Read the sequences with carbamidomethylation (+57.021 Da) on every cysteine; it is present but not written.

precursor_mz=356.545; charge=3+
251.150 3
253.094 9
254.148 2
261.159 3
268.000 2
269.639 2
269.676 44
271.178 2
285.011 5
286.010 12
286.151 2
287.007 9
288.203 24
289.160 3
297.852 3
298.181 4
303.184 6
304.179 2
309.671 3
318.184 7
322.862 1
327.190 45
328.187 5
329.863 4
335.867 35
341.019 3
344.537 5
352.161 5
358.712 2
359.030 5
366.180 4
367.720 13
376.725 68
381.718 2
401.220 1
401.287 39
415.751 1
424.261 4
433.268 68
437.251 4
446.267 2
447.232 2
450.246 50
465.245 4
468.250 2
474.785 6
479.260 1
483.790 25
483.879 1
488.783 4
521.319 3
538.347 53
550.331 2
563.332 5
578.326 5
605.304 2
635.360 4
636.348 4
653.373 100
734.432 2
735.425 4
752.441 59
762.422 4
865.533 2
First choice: TTLVDHLLR (prob. 0.99)
Modifications: none
Share of listed intensity explained: 75%
Cleavages seen: 7 of 8
Protein's organism: Myxococcus xanthus
Observed mass: 1066.613 Da
Residues the ladder does not order: L8-R9
Fragment annotation:
- 288.20: y2
- 401.29: y3
- 538.35: y4
- 269.68: y4(2+)
- 653.37: y5
- 327.19: y5(2+)
- 752.44: y6
- 376.73: y6(2+)
- 865.53: y7
- 433.27: y7(2+)
- 483.79: y8(2+)
- 322.86: y8(3+)
- 271.18: y2-17
- 521.32: y4-17
- 635.36: y5-18
- 636.35: y5-17
- 318.18: y5-18(2+)
- 734.43: y6-18
- 367.72: y6-18(2+)
- 424.26: y7-18(2+)
- 474.79: y8-18(2+)
- 762.42: b7-18
- 251.15: HL internal
- 253.09: DH internal
- 328.19: LVD internal
- 352.16: VDH internal
- 366.18: DHL internal
- 465.25: LVDH internal
- 479.26: DHLL internal

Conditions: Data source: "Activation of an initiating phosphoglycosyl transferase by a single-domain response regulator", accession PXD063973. organism=Myxococcus xanthus DK 1622. Experimental condition: strain: DK1622 background; material: cells. Digest: trypsin. Mass spectrometer: Orbitrap Exploris 480. Fragmentation method: HCD.